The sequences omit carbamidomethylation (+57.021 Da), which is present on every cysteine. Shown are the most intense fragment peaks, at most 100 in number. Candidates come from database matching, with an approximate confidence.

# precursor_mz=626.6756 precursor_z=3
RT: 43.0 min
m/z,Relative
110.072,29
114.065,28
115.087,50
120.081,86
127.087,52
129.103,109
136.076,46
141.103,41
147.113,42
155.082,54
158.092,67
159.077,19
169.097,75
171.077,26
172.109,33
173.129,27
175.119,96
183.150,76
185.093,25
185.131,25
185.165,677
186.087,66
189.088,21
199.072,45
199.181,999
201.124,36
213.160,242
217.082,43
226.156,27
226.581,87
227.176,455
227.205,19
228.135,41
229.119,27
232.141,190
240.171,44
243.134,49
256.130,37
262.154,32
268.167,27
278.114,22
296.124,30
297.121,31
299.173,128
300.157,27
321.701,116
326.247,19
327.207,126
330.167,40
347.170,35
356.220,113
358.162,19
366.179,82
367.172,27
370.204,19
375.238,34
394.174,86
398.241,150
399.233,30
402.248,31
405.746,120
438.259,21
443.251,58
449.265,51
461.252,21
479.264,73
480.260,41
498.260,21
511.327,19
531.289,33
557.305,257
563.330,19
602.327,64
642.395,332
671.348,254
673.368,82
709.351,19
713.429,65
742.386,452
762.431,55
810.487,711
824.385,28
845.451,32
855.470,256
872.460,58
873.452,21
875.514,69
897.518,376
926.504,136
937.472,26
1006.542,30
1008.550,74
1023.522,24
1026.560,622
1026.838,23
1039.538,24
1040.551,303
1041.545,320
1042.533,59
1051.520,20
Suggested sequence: IAHLQAQLMQAAAEGAVR
ID confidence: 90%
Calculated monoisotopic mass: 1876.9942 Da; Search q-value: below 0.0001
Peak assignments: 110.072 -> immonium H | 158.092 -> y1-NH3 | 175.119 -> y1 | 185.131 -> b2 | 402.248 -> y4 | 438.259 -> b8++ | 531.289 -> y5 | 563.330 -> b5 | 602.327 -> y6 | 673.368 -> y7 | 762.431 -> b7 | 872.460 -> y9 | 875.514 -> b8 | 1006.542 -> b9
Looks chimeric with: LIESPAPGIISR [z=2] - 227.176 -> b2 | 262.154 -> y2 | 356.220 -> b3 | 375.238 -> y3 | 443.251 -> b4 | 642.395 -> y6 | 713.429 -> y7 | 810.487 -> y8 | 897.518 -> y9 | 1026.560 -> y10

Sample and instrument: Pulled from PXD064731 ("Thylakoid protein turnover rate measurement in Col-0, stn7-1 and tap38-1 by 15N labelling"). Sample species: Arabidopsis thaliana. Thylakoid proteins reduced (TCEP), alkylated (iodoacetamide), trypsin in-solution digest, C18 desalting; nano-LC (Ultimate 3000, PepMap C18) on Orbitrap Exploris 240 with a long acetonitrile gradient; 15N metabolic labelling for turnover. Proteolysis: trypsin. Mass spectrometer Orbitrap Exploris 240, fragmentation HCD.